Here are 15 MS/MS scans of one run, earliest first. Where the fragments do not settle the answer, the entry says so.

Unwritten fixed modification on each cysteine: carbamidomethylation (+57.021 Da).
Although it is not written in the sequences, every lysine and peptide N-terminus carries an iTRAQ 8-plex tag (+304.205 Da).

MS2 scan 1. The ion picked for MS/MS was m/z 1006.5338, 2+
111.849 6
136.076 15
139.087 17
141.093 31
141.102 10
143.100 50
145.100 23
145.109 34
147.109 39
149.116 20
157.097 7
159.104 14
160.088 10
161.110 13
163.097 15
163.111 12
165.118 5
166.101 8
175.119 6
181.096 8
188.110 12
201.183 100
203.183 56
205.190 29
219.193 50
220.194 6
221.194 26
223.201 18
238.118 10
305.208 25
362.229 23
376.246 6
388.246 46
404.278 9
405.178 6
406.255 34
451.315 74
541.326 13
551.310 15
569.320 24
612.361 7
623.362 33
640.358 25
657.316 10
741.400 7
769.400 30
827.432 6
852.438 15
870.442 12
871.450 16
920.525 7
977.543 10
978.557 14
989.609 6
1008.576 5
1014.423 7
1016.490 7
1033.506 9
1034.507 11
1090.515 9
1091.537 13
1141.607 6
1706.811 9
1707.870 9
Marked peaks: 451.315 [y1 +K], 623.362 [y3 +GD], 920.525 [y6 +PTV], 977.543 [y7 +G], 406.255 [b1 +T], 569.320 [b2 +Y], 640.358 [b3 +A], 769.400 [b4 +E], 870.442 [b5 +T], 1033.506 [b6 +Y], 1090.515 [b7 +G], 551.310 [b2-18], 852.438 [b5-18], 541.326 [a2], 612.361 [a3], 741.400 [a4], 136.076 [Imm-Y], 305.208 [whole tag], 871.450 [b5 isotope], 1034.507 [b6 isotope]
Interpretation: TYAETYGPTVGDK as its M+2 isotope (prob. 99%)

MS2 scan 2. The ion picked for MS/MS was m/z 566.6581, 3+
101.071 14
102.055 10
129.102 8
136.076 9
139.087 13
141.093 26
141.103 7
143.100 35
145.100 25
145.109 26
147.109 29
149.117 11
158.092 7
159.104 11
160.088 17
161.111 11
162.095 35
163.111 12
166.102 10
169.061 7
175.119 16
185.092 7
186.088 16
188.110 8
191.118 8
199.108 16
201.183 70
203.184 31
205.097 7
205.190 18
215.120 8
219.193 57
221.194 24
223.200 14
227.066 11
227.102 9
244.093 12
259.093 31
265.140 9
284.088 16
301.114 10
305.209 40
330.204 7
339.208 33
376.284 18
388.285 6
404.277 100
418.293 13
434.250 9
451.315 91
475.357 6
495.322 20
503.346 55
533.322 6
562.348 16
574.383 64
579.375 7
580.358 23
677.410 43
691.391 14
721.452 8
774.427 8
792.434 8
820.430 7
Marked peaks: 451.315 [y1 +K], 580.358 [y2 +Q[+0.9840]], 677.410 [y3 +P], 339.208 [y3^2+], 792.434 [y4 +D], 404.277 [b1 +V], 503.346 [b2 +V], 574.383 [b3 +A], 721.452 [b4 +F], 562.348 [y2-18], 774.427 [y4-18], 376.284 [a1], 301.114 [int GQD], 101.071 [Imm-Q], 305.209 [whole tag]
Interpretation: VVAFGQDPQ[+0.9840]K (prob. 98%)

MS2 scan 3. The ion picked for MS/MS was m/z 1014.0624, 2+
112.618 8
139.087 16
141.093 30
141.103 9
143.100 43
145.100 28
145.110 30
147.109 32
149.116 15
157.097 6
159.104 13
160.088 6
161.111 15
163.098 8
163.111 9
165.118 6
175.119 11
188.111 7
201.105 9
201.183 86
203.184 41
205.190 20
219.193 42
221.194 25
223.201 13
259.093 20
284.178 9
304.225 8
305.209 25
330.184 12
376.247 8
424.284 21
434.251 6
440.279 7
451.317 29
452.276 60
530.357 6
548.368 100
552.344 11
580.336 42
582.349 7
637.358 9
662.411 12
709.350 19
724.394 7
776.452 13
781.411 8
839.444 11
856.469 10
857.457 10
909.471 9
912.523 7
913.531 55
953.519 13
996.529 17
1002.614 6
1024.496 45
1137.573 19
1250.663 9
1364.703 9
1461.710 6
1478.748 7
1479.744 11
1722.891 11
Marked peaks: 451.317 [y1 +K], 548.368 [y2 +P], 662.411 [y3 +N], 776.452 [y4 +N], 1002.614 [y6 +LL], 452.276 [b1 +F], 580.336 [b2 +Q], 637.358 [b3 +G], 724.394 [b4 +S], 781.411 [b5 +G], 909.471 [b6 +Q], 1024.496 [b7 +D], 1137.573 [b8 +L], 1250.663 [b9 +L], 1364.703 [b10 +N], 1478.748 [b11 +N], 530.357 [y2-18], 1461.710 [b11-17], 424.284 [a1], 552.344 [a2], 305.209 [whole tag], 1479.744 [b11 isotope]
Interpretation: FQGSGQDLLNNPK as its M+1 isotope (prob. 99%)

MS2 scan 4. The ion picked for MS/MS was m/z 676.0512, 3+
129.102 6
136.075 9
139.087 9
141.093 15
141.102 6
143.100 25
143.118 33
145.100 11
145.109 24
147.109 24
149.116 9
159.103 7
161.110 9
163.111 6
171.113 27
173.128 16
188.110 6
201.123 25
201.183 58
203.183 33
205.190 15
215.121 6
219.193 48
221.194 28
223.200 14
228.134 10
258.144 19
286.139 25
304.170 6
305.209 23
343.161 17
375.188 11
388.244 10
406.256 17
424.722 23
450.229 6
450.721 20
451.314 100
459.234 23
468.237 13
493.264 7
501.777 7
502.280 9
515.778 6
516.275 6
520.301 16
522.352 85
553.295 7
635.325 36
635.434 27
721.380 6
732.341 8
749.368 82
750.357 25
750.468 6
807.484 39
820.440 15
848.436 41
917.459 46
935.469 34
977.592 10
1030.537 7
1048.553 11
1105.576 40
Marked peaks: 451.314 [y1 +K], 522.352 [y2 +A], 635.434 [y3 +L], 750.468 [y4 +D], 807.484 [y5 +G], 977.592 [y7 +GL], 406.256 [b1 +T], 520.301 [b2 +N], 635.325 [b3 +N[+0.9840]], 749.368 [b4 +N], 848.436 [b5 +V], 935.469 [b6 +S], 1048.553 [b7 +L], 1105.576 [b8 +G], 732.341 [b4-17], 917.459 [b6-18], 1030.537 [b7-18], 820.440 [a5], 143.118 [int LG-28], 171.113 [int LG], 173.128 [int SL-28], 201.123 [int SL], 228.134 [int GLG], 258.144 [int SLG], 286.139 [int LGD], 343.161 [int GLGD], 305.209 [whole tag]
Interpretation: TNN[+0.9840]NVSLGLGDLAK as its M+1 isotope (prob. 90%)

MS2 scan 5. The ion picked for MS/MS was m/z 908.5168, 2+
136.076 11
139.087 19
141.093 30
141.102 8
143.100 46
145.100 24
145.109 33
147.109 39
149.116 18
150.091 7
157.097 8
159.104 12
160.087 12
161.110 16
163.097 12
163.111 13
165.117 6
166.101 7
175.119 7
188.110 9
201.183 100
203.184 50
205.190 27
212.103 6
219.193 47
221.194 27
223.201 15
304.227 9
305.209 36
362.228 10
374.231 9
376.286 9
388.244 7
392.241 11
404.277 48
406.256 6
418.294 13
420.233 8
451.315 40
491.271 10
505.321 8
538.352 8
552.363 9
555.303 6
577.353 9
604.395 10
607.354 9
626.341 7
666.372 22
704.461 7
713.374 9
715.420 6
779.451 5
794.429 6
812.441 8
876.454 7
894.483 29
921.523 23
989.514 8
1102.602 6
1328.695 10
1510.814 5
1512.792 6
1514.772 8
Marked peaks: 451.315 [y1 +K], 538.352 [y2 +S], 921.523 [y6], 404.277 [b1 +V], 666.372 [b3 +FD], 779.451 [b4 +L], 894.483 [b5 +D], 376.286 [a1], 305.209 [whole tag]
Interpretation: VFDLDPNTASK as its M+1 isotope (prob. 90%)

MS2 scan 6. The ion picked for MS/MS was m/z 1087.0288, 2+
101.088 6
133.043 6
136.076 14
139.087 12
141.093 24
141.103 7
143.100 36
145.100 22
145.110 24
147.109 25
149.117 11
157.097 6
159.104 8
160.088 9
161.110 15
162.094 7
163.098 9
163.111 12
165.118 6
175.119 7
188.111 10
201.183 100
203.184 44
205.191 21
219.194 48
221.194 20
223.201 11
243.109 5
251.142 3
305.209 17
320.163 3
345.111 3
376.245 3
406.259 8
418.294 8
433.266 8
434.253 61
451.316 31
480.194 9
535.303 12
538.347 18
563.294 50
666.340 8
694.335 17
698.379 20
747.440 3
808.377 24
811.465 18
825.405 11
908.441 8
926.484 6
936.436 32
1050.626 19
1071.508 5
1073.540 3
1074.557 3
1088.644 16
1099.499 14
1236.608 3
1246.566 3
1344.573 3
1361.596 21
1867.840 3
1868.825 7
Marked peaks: 451.316 [y1 +K], 538.347 [y2 +S], 698.379 [y3 +C], 811.465 [y4 +L], 926.484 [y5 +D], 1236.608 [y7 +YF], 434.253 [b1 +Q[+0.9840]], 563.294 [b2 +E], 694.335 [b3 +M], 808.377 [b4 +N], 936.436 [b5 +Q], 1099.499 [b6 +Y], 1246.566 [b7 +F], 1361.596 [b8 +D], 1344.573 [b8-17], 406.259 [a1], 535.303 [a2], 666.340 [a3], 908.441 [a5], 1071.508 [a6], 133.043 [Imm-C(cam)], 136.076 [Imm-Y], 305.209 [whole tag]
Interpretation: Q[+0.9840]EMNQYFDLCSK as its M+1 isotope (prob. 90%)

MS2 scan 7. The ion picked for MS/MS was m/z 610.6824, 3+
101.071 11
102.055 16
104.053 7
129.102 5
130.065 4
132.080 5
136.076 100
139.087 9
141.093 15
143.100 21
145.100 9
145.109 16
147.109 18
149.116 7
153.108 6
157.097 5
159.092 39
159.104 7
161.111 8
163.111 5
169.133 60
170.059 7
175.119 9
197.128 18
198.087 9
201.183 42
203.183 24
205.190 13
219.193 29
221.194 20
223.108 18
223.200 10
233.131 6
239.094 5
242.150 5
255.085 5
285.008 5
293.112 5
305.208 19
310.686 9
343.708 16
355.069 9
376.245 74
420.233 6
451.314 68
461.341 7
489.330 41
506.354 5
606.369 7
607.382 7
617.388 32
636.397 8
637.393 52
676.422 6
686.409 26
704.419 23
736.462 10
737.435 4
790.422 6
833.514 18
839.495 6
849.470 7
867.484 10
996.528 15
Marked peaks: 451.314 [y1 +K], 637.393 [y2 +W], 736.462 [y3 +V], 833.514 [y4 +P], 376.245 [b1 +A], 489.330 [b2 +L], 617.388 [b3 +Q], 704.419 [b4 +S], 867.484 [b5 +Y], 996.528 [b6 +E], 310.686 [y2-17^2+], 686.409 [b4-18], 849.470 [b5-18], 461.341 [a2], 676.422 [a4], 169.133 [int PV-28], 197.128 [int PV], 242.150 [int LQ], 293.112 [int YE], 101.071 [Imm-Q], 102.055 [Imm-E], 136.076 [Imm-Y], 159.092 [Imm-W], 305.208 [whole tag]
Interpretation: ALQSYEPVWK as its M+1 isotope (prob. 99%)

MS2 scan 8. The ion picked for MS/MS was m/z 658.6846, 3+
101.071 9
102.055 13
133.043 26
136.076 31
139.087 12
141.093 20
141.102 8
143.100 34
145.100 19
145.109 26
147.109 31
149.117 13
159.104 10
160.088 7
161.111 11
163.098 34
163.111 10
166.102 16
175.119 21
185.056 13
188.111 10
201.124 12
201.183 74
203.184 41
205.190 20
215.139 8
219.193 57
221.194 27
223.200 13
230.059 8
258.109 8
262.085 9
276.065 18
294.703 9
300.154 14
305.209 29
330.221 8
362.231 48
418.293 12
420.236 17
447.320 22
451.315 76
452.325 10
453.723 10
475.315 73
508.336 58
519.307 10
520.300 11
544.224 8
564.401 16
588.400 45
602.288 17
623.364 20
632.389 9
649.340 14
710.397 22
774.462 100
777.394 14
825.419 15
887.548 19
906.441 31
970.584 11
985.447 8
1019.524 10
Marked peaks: 451.315 [y1 +K], 508.336 [y2 +G], 623.364 [y3 +D], 710.397 [y4 +S], 825.419 [y5 +D], 985.447 [y6 +C], 362.231 [b1 +G], 475.315 [b2 +I], 588.400 [b3 +L], 774.462 [b5 +AD], 887.548 [b6 +L], 970.584 [b7-18], 447.320 [a2], 300.154 [int LAD], 133.043 [Imm-C(cam)], 305.209 [whole tag]
Interpretation: GILADLTCDSDGK as its M+1 isotope (prob. 99%)

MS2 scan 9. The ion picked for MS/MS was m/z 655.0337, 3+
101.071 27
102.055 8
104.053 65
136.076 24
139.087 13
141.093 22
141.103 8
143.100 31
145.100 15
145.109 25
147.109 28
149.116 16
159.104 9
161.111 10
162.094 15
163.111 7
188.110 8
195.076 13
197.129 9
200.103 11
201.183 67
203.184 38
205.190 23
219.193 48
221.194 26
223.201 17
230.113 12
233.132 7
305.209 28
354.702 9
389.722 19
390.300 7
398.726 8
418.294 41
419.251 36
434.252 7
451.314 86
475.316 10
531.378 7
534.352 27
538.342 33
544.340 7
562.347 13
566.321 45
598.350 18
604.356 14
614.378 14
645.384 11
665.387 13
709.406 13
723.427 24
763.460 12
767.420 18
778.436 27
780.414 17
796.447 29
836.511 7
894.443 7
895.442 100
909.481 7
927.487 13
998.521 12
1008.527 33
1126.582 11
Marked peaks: 451.314 [y1 +K], 538.342 [y2 +S], 723.427 [y4 +GQ], 836.511 [y5 +L], 418.294 [b1 +L], 475.316 [b2 +G], 562.347 [b3 +S], 796.447 [b5 +FS], 927.487 [b6 +M], 998.521 [b7 +A], 1126.582 [b8 +Q], 544.340 [b3-18], 778.436 [b5-18], 909.481 [b6-18], 390.300 [a1], 534.352 [a3], 101.071 [Imm-Q], 104.053 [Imm-M], 305.209 [whole tag]
Interpretation: LGSFSMAQLGQSK as its M+1 isotope (prob. 99%)

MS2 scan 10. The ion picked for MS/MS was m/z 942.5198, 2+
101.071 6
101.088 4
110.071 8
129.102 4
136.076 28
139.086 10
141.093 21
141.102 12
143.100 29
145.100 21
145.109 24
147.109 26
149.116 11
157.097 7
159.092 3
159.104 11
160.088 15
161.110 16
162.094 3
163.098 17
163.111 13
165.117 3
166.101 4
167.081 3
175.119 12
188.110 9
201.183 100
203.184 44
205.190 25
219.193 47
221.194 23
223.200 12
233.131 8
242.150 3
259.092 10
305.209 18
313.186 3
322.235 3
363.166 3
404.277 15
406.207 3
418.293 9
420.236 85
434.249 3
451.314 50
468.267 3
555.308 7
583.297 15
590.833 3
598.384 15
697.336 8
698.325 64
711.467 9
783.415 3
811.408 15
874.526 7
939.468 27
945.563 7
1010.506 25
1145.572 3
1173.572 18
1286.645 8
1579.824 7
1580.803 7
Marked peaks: 451.314 [y1 +K], 598.384 [y2 +F], 711.467 [y3 +L], 874.526 [y4 +Y], 945.563 [y5 +A], 420.236 [b1 +D], 583.297 [b2 +Y], 698.325 [b3 +N[+0.9840]], 811.408 [b4 +L], 939.468 [b5 +Q], 1010.506 [b6 +A], 1173.572 [b7 +Y], 1286.645 [b8 +L], 555.308 [a2], 783.415 [a4], 1145.572 [a7], 313.186 [int LQA], 363.166 [int QAY], 101.071 [Imm-Q], 136.076 [Imm-Y], 305.209 [whole tag]
Interpretation: DYN[+0.9840]LQAYLFK (prob. 99%)

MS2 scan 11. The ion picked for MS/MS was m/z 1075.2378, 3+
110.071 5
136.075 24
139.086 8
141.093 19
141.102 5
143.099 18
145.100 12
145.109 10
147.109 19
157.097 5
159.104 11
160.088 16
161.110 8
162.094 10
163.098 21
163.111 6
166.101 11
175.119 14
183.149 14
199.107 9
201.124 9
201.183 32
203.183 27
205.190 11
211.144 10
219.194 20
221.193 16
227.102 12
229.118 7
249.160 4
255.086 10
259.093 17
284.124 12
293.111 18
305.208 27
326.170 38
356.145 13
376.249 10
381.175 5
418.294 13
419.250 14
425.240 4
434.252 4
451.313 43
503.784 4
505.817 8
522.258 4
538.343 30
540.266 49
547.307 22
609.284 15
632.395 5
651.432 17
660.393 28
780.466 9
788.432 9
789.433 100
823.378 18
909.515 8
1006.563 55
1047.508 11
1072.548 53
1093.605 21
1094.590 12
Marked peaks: 451.313 [y1 +K], 538.343 [y2 +S], 651.432 [y3 +L], 780.466 [y4 +E], 909.515 [y5 +E], 1006.563 [y6 +P], 503.784 [y6^2+], 1093.605 [y7 +S], 419.250 [b1 +N], 547.307 [b2 +Q], 660.393 [b3 +I], 789.433 [b4 +E], 1072.548 [b7 +PGE], 632.395 [a3], 284.124 [int EPG], 326.170 [int PLD], 381.175 [int PGEP], 609.284 [int PGEPLD], 136.075 [Imm-Y], 305.208 [whole tag]
Interpretation: NQIEPGEPLDVDIYELSPEELSK as its M+1 isotope (prob. 99%)

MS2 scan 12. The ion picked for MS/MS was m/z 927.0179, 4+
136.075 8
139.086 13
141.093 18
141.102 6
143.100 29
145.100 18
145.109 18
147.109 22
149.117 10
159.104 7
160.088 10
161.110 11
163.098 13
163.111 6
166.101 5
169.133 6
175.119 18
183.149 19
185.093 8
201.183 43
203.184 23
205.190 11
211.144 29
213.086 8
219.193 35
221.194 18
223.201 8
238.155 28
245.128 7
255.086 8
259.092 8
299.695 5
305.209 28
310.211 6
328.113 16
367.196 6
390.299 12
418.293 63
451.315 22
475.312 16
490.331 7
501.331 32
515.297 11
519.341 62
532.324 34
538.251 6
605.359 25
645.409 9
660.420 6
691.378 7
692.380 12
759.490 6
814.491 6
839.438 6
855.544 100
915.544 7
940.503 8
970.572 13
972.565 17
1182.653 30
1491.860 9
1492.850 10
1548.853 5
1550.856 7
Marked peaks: 175.119 [y1 +R], 532.324 [y4 +PFI], 645.409 [y5 +I], 855.544 [y7 +PI], 970.572 [y8 +D], 1182.653 [y10 +PD], 1491.860 [y13 +PLV], 418.293 [b1 +I], 519.341 [b2 +T], 814.491 [b5 +PPT], 915.544 [b6 +T], 972.565 [b7 +G], 515.297 [y4-17], 501.331 [b2-18], 390.299 [a1], 310.211 [int PLV], 328.113 [int PDD], 538.251 [int PDDPI], 605.359 [int DGK]
Interpretation: ITPPTTGSTITFSDGKPLVPDDPIIPFIR as its M+1 isotope (prob. 90%)

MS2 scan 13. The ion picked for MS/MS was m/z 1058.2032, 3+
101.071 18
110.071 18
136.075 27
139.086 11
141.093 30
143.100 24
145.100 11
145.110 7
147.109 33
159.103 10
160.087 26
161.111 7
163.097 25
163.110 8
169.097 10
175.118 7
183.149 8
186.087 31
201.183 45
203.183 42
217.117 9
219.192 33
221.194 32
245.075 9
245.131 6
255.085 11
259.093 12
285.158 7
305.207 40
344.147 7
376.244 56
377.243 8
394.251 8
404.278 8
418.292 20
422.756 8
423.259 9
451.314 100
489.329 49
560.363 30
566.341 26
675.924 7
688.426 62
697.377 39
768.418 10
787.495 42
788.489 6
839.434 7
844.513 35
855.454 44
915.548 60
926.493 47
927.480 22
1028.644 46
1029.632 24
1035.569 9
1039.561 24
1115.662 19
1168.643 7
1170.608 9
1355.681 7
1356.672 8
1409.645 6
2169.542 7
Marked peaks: 451.314 [y1 +K], 566.341 [y2 +D], 697.377 [y3 +M], 768.418 [y4 +A], 855.454 [y5 +S], 926.493 [y6 +A], 1039.561 [y7 +I], 1170.608 [y8 +M], 1355.681 [y10 +GQ], 376.244 [b1 +A], 489.329 [b2 +I], 560.363 [b3 +A], 688.426 [b4 +Q], 787.495 [b5 +V], 844.513 [b6 +G], 915.548 [b7 +A], 1028.644 [b8 +I], 1115.662 [b9 +S], 186.087 [int GQ], 245.075 [int DE], 245.131 [int MI], 101.071 [Imm-Q]
Interpretation: AIAQVGAISAGN[+0.9840]DDEVGQMIASAMDK as its M+1 isotope (prob. 65%) / AIAQVGAISAGNDDEVGQ[+0.9840]MIASAMDK as its M+1 isotope (prob. 15%) / AIAQVGAISAGN[+0.9840]DDEVGQ[+0.9840]MIASAMDK (prob. 10%)
The extra dalton could be deamidation or an isotope peak.

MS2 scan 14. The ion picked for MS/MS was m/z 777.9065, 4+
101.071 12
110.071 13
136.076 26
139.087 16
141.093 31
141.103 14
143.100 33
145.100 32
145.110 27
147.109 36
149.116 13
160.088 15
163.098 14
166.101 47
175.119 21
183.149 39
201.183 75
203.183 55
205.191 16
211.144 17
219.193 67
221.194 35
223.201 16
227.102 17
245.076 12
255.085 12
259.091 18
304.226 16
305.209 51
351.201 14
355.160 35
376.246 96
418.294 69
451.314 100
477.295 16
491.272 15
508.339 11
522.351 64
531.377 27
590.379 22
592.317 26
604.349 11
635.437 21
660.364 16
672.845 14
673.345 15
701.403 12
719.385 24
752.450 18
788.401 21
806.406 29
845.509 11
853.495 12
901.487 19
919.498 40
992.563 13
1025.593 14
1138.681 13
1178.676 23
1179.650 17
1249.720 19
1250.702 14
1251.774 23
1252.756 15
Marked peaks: 451.314 [y1 +K], 522.351 [y2 +A], 635.437 [y3 +I], 491.272 [b2 +GE], 604.349 [b3 +L], 719.385 [b4 +D], 806.406 [b5 +S], 919.498 [b6 +L], 788.401 [b5-18], 901.487 [b6-18], 355.160 [int PEQ], 101.071 [Imm-Q], 136.076 [Imm-Y], 305.209 [whole tag]
Interpretation: GELDSLPEQAFYM[+15.9949]VGSIDEAIAK as its M+1 isotope (prob. 90%)

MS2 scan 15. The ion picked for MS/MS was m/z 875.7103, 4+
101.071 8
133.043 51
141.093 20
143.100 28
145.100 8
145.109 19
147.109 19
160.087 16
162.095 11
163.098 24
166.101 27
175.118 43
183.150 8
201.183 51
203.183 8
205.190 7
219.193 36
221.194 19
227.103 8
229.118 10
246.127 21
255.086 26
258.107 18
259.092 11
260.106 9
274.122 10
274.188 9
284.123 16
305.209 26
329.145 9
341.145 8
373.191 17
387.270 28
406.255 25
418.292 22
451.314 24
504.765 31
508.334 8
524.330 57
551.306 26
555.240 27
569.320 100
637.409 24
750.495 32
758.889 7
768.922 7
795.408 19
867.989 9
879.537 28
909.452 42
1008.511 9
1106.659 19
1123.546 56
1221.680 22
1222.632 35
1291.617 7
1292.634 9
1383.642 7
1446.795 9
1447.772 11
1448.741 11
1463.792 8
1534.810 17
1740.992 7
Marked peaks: 175.118 [y1 +R], 274.188 [y2 +V], 387.270 [y3 +L], 524.330 [y4 +H], 637.409 [y5 +I], 750.495 [y6 +L], 879.537 [y7 +E], 1106.659 [y9 +NL], 1221.680 [y10 +D], 1463.792 [y12 +NQ], 1534.810 [y13 +A], 406.255 [b1 +T], 569.320 [b2 +Y], 795.408 [b4 +PE], 909.452 [b5 +N], 1008.511 [b6 +V], 1123.546 [b7 +D], 1222.632 [b8 +V], 1446.795 [y12-17], 551.306 [b2-18], 227.103 [int PE], 229.118 [int VE], 246.127 [int CL-28], 258.107 [int EGA], 260.106 [int VC], 274.122 [int CL], 329.145 [int NVD], 341.145 [int PEN], 373.191 [int VCL], 555.240 [int PENVD], 101.071 [Imm-Q], 133.043 [Imm-C(cam)], 305.209 [whole tag]
Interpretation: TYPENVDVCLVEGAIANQDNLELIHLVR as its M+1 isotope (prob. 99%)

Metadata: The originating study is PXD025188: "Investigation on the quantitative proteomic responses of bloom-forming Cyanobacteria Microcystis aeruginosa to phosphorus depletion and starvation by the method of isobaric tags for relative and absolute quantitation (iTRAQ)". Species sampled: Microcystis aeruginosa. Recorded for this sample: strain: FACHB-905; material: cells; medium: BG-11 with varied phosphorus; time: 7 days; mixed conditions: phosphorus 5.4 mg/L (2 replicates), 0.054 mg/L (3 replicates), 0 mg/L (3 replicates); fraction: SCX fraction 6. Proteins were cut into peptides with trypsin. Instrument: Q Exactive HF; fragmentation: HCD.